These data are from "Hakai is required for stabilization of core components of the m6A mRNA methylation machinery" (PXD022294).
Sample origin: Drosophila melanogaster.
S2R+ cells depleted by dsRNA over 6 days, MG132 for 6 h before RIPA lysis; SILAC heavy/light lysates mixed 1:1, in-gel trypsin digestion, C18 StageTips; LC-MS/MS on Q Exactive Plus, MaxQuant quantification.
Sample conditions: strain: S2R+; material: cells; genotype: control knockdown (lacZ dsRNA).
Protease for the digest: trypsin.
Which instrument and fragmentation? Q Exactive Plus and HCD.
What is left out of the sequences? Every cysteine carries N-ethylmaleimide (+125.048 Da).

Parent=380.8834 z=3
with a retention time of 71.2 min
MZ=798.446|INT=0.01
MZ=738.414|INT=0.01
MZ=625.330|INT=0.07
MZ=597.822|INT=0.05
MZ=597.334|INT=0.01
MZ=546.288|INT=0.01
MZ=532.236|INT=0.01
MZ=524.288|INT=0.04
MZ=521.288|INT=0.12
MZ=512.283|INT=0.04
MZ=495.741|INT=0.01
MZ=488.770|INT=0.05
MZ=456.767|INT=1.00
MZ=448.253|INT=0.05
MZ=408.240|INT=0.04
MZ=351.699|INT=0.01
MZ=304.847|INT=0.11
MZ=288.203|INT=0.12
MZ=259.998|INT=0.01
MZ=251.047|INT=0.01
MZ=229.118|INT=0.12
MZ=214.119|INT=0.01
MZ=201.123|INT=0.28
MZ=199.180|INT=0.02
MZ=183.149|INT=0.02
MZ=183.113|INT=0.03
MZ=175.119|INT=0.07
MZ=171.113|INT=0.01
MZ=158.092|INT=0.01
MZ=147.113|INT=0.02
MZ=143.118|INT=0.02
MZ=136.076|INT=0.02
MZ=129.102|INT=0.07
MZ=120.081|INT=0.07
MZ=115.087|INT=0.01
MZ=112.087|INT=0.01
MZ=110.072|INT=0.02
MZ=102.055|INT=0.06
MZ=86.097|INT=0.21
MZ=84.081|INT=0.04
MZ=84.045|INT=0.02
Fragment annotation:
175.119  y1+
288.203  y2+
546.288  y4+
351.699  y5++
408.240  y6++
456.767  y7++
304.847  y7+++
521.288  y8++
229.118  b2+
158.092  y1-NH3+
798.446  y6-NH3+
448.253  y7-NH3++
512.283  y8-H2O++
201.123  a2+
625.330  internal-PLREE
738.414  internal-PLREEL
84.045  immonium E-H2O
86.097  immonium L/I
102.055  immonium E
112.087  immonium R-NH3
Peptide call: VEPLREELR
Confidence in the match: 99%
Other contenders: none
PTMs: none
Chemical formula: C49H85N15O16
Theoretical neutral mass: 1139.6299 Da
Error: -1.3 ppm
Explained intensity: 81%
Bond coverage: 7 of 8
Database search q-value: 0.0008
Source protein: Dynein heavy chain, cytoplasmic (Dhc64C, P37276)
Protein positions: 3395-3403
Observed mass: 1139.628 Da
Residues the ladder does not order: none